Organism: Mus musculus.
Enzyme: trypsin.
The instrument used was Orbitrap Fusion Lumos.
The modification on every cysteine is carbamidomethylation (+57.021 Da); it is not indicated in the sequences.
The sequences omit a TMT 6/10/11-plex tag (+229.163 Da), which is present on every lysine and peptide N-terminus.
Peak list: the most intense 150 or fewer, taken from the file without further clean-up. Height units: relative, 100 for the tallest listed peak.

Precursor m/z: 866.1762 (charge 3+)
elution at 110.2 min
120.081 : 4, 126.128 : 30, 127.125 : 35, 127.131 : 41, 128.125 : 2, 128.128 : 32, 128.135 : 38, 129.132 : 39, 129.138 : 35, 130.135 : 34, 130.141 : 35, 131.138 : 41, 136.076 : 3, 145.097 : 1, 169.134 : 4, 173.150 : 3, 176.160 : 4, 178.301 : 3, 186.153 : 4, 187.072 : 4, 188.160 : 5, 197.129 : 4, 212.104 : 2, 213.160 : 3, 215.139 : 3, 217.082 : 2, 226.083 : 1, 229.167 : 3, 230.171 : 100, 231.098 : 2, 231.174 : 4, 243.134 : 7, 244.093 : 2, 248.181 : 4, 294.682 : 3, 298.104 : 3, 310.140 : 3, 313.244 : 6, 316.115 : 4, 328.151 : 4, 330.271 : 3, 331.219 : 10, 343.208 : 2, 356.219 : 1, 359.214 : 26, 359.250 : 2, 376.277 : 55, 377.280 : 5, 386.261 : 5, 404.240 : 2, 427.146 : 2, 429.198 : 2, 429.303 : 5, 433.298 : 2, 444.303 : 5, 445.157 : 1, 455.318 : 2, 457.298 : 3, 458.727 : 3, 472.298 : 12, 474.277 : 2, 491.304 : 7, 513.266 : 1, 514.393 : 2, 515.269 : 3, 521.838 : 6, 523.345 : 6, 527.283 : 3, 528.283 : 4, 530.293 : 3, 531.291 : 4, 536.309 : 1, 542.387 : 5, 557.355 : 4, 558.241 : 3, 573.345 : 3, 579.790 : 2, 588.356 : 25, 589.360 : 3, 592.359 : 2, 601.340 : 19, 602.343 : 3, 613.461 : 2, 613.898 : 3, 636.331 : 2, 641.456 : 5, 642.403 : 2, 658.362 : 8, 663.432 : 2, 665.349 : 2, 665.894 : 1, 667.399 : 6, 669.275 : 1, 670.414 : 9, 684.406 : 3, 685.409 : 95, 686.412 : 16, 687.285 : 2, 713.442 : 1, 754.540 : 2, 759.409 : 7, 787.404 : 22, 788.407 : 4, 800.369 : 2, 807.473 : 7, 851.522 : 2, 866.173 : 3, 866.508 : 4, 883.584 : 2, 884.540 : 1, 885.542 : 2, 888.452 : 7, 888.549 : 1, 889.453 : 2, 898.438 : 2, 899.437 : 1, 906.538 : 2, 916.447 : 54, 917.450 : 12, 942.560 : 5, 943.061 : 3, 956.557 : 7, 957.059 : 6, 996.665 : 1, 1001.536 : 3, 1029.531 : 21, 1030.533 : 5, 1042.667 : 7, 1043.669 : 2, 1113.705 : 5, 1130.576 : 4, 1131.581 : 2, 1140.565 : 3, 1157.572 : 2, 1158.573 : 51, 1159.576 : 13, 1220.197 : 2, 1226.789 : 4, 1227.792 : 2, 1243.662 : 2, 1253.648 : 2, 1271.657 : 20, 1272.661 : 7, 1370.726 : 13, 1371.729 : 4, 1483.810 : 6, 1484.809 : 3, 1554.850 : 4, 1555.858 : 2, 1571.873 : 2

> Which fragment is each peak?
126.128	reporter ion
127.125	reporter ion
127.131	reporter ion
128.125	reporter ion
128.128	reporter ion
128.135	reporter ion
129.132	reporter ion
129.138	reporter ion
130.135	reporter ion
130.141	reporter ion
131.138	reporter ion
187.072	int EG
213.160	int IV
215.139	int IE-CO
230.171	intact tag
231.174	intact tag 13C
243.134	int IE
294.682	y_3^2
298.104	int EGE-H2O
310.140	int PPD
316.115	int EGE
331.219	a_1
343.208	y_4^2
356.219	int IEI
359.214	b_1
359.250	y_1-NH3
376.277	y_1
377.280	y_1 13C
429.198	int IEGE
429.303	int AK
444.303	a_2
445.157	int EGEE
455.318	int KP
472.298	b_2
474.277	y_2-NH3
491.304	y_2
521.838	y_5^2
542.387	int LAK
557.355	y_6^2
573.345	a_3
588.356	y_3
589.360	y_3 13C
601.340	b_3
602.343	b_3 13C
613.898	y_7^2
641.456	int VLAK
658.362	b_4
663.432	y_8^2
667.399	y_4-H2O
685.409	y_4
686.412	y_4 13C
759.409	a_5
787.404	b_5
788.407	b_5 13C
866.173	precursor^3
866.508	precursor^3 13C
888.452	a_6
889.453	a_6 13C
898.438	b_6-H2O
899.437	b_6-H2O 13C
916.447	b_6
917.450	b_6 13C
956.557	b_13^2
957.059	b_13^2 13C
1001.536	a_7
1029.531	b_7
1030.533	b_7 13C
1042.667	y_5
1043.669	y_5 13C
1113.705	y_6
1130.576	a_8
1131.581	a_8 13C
1140.565	b_8-H2O
1158.573	b_8
1159.576	b_8 13C
1226.789	y_7
1227.792	y_7 13C
1243.662	a_9
1253.648	b_9-H2O
1271.657	b_9
1272.661	b_9 13C
1370.726	b_10
1371.729	b_10 13C
1483.810	b_11
1484.809	b_11 13C
1554.850	b_12
1555.858	b_12 13C

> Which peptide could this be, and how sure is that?
EIEGEEIEIVLAKPPDK [almost certain, 99%]

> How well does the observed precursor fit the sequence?
By calculation the m/z is 866.1733, which means an error of +3.4 ppm.